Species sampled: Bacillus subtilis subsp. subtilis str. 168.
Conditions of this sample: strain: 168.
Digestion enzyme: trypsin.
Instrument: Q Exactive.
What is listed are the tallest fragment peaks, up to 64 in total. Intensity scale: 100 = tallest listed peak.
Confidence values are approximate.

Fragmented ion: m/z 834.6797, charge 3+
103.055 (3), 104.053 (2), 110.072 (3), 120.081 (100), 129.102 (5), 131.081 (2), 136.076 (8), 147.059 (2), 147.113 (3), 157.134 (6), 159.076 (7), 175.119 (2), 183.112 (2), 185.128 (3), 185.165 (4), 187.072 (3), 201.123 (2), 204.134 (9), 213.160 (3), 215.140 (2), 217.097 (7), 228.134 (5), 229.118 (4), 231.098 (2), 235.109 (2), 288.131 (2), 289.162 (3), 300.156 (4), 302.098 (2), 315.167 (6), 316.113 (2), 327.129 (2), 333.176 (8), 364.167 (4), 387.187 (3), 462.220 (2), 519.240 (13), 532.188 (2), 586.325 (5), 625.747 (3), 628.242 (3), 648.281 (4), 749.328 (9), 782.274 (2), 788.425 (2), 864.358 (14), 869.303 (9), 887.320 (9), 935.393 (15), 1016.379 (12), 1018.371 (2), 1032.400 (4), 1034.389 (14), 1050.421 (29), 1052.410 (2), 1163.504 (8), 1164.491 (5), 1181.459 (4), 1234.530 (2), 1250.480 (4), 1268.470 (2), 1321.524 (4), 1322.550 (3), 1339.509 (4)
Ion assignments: {"104.053": "imm. M", "110.072": "imm. H", "120.081": "imm. F", "129.102": "y1-H2O", "131.081": "int(SA-CO)", "147.113": "y1", "157.134": "int(AL-CO)", "159.076": "int(SA)", "185.128": "int(AL)", "187.072": "int(DA)", "201.123": "int(LD-CO)", "204.134": "y2", "217.097": "int(SF-H2O)", "229.118": "int(LD)", "231.098": "int(TE)", "235.109": "int(SF)", "300.156": "int(ALD)", "302.098": "int(EDG)", "315.167": "y3-H2O", "316.113": "int(EGE)", "333.176": "y3", "387.187": "int(SALD)", "462.220": "y4", "519.240": "y5", "625.747": "b11-H2O++", "628.242": "b5", "648.281": "y6", "749.328": "y7", "782.274": "b7-H2O", "864.358": "y8", "869.303": "b8-H2O", "887.320": "b8", "935.393": "y9", "1016.379": "b9-H2O", "1032.400": "y10-H2O", "1034.389": "b9", "1050.421": "y10", "1163.504": "y11", "1181.459": "b10", "1234.530": "y12", "1250.480": "b11-H2O", "1321.524": "b12-H2O"}
Potential peptides: {"EMTHEDGSFFSALDADTEGEEGK": "very high"}
PTMs: none
Elemental formula: C104H152N26O44S
Mass error: -0.1 ppm
Matched intensity: 84%
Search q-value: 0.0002
Species: Bacillus subtilis
Order not shown by the fragments: E1-E5, D6-S8